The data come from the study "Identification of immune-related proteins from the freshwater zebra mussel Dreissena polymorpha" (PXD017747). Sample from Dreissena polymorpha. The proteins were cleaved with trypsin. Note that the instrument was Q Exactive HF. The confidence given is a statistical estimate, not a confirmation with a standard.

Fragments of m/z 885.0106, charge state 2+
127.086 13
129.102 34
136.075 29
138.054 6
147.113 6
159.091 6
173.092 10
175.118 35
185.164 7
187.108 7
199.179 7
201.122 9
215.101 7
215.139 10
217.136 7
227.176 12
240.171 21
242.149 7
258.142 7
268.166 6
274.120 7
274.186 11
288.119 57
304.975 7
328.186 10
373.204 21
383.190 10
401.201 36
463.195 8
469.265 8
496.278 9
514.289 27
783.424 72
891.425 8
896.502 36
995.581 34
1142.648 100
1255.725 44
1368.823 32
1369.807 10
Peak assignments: 175.118 -> y1 | 274.186 -> y2 | 783.424 -> y6 | 896.502 -> y7 | 995.581 -> y8 | 1142.648 -> y9 | 1255.725 -> y10 | 1368.823 -> y11 | 173.092 -> b2 | 288.119 -> b3 | 401.201 -> b4 | 514.289 -> b5 | 383.190 -> b4-H2O | 496.278 -> b5-H2O | 199.179 -> internal IL-CO | 227.176 -> internal IL
Peptide candidates:
1. TADILIFVLPHQFVR 99%
Modifications: none; Molecular formula: C85H133N21O20; Calculated monoisotopic mass: 1768.0036 Da; Precursor error: +1.7 ppm; Share of listed intensity explained: 67%; Bonds covered: 10 of 14; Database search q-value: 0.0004; Stretches of unproven order: T1-A2, P10-F13